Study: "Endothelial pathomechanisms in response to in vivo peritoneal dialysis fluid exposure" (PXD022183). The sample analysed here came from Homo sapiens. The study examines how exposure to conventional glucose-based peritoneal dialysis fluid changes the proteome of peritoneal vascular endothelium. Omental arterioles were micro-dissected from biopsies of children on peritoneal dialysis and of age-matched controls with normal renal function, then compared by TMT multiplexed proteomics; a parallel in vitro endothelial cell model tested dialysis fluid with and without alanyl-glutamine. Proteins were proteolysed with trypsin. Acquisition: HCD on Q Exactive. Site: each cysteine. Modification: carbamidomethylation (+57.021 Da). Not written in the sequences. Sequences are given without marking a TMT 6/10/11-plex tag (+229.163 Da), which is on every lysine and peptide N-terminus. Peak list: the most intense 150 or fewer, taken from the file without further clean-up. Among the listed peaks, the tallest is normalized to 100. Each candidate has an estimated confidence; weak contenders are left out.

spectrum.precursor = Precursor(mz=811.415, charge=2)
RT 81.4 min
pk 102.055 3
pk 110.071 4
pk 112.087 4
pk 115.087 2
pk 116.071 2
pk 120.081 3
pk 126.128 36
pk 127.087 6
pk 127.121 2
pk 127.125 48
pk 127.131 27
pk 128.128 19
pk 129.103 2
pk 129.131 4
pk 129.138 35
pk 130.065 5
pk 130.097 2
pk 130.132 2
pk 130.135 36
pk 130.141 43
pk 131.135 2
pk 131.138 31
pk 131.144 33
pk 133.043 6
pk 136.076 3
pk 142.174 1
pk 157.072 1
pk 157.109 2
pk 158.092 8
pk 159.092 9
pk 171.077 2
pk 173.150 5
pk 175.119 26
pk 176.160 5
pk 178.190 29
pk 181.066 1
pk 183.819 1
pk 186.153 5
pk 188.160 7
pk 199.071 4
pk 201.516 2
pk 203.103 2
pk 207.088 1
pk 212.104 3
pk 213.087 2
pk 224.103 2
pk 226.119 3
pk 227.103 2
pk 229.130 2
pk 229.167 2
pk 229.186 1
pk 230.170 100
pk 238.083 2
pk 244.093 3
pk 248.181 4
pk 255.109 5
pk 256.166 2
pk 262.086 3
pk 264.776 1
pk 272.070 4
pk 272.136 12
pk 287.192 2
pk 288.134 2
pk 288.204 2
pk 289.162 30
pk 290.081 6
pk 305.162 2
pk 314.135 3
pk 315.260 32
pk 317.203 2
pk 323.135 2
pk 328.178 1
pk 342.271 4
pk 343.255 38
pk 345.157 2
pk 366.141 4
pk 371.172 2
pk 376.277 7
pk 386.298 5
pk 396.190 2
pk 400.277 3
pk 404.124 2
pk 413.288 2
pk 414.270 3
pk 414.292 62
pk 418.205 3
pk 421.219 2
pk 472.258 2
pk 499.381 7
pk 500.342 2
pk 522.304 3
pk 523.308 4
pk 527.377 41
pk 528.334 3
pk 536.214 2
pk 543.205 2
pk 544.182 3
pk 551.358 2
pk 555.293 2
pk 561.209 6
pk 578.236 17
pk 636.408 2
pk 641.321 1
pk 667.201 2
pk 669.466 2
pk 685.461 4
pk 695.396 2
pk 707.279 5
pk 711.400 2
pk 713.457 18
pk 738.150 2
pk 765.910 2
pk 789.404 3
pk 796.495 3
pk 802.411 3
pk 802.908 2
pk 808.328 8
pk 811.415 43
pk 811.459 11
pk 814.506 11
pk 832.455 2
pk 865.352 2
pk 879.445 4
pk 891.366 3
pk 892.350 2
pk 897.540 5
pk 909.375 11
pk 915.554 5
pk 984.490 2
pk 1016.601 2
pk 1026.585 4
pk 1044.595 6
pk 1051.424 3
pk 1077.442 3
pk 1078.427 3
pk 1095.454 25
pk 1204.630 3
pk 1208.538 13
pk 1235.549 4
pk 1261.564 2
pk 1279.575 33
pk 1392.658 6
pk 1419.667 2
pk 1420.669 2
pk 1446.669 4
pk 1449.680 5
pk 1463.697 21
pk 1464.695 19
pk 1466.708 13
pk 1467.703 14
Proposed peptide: IAIWTTECENR
Confidence: 0.99
Modifications: only the fixed ones | Formula: C67[13C]4H113N18[15N]O22S | Share of listed intensity explained: 75% | Cleavages seen: 10 of 10 | From protein: Eukaryotic translation initiation factor 4E (EIF4E, P06730) | Protein's organism: Homo sapiens
Ions assigned:
- tag ion, 230.170
- b2, 414.292
- reporter, 127.125
- prec++, 811.415
- reporter, 130.141
- b3, 527.377
- b1, 343.255
- reporter, 130.135
- reporter, 126.128
- reporter, 129.138
- reporter, 131.144
- y10, 1279.575
- a1, 315.260
- reporter, 131.138
- y2, 289.162
- reporter, 127.131
- y1, 175.119
- y8, 1095.454
- reporter, 128.128
- b4, 713.457
- y4, 578.236
- y9, 1208.538
- y2-NH3, 272.136
- y7, 909.375
- b5, 814.506
- imm. W, 159.092
- y1-NH3, 158.092
- y6, 808.328
- a3, 499.381
- imm. C(cam), 133.043
- y4-NH3, 561.209
- int EC, 290.081
- b7, 1044.595
- b6, 915.554
- a2, 386.298
- y5, 707.279
- b6-H2O, 897.540
- reporter, 129.131
- int EC-H2O, 272.070
- a4, 685.461
- b7-H2O, 1026.585
- imm. R-NH3, 112.087
- y3, 418.205
- int EC-CO, 262.086
- y8-H2O, 1077.442
- prec-H2O++, 802.411
- b5-H2O, 796.495
- y8-NH3, 1078.427
- b8, 1204.630
- y7-H2O, 891.366
- int EN, 244.093
- imm. E, 102.055
- reporter, 130.132
- reporter, 131.135
- y7-NH3, 892.350
- reporter, 127.121
- prec-H2O++ M+1, 802.908
- int CEN, 404.124
- y10-H2O, 1261.564
- int WT, 288.134
- int AIWT, 472.258
- y1-H2O, 157.109
- a7, 1016.601
- int TT, 203.103